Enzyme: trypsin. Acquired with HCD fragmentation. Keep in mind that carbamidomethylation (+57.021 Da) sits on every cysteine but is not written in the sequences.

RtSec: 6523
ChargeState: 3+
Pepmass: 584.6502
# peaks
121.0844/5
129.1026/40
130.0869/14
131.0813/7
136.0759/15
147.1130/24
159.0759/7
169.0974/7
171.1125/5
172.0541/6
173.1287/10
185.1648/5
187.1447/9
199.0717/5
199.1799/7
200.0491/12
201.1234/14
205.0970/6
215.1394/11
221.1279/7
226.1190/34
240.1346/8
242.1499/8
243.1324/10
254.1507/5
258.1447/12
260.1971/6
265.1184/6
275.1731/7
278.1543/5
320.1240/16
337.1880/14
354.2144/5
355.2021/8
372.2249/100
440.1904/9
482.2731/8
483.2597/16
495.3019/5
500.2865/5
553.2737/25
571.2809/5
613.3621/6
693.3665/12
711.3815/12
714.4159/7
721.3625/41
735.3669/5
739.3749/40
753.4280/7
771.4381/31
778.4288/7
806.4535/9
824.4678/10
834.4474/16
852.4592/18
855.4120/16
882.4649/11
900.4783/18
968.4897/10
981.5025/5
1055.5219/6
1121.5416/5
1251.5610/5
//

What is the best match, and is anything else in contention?
  EN[Deamidated]GRLPALEGTLQPQK, 0.99

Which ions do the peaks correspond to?
147.1130 [y1], 275.1731 [y2], 372.2249 [y3], 500.2865 [y4], 613.3621 [y5], 714.4159 [y6], 771.4381 [y7], 900.4783 [y8], 571.2809 [b5], 739.3749 [b7], 852.4592 [b8], 981.5025 [b9], 129.1026 [y1-H2O], 130.0869 [y1-NH3], 258.1447 [y2-NH3], 354.2144 [y3-H2O], 355.2021 [y3-NH3], 482.2731 [y4-H2O], 483.2597 [y4-NH3], 753.4280 [y7-H2O], 882.4649 [y8-H2O], 440.1904 [b4-H2O], 553.2737 [b5-H2O], 721.3625 [b7-H2O], 834.4474 [b8-H2O], 711.3815 [a7], 824.4678 [a8], 131.0813 [internal GT-CO], 159.0759 [internal GT], 169.0974 [internal PA], 187.1447 [internal TL-CO], 215.1394 [internal TL], 226.1190 [internal QP], 242.1499 [internal LQ], 243.1324 [internal LE]

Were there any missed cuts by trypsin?
The chain stayed uncut after R4, which makes 1.

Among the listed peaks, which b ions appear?
b5, b7, b8 and b9.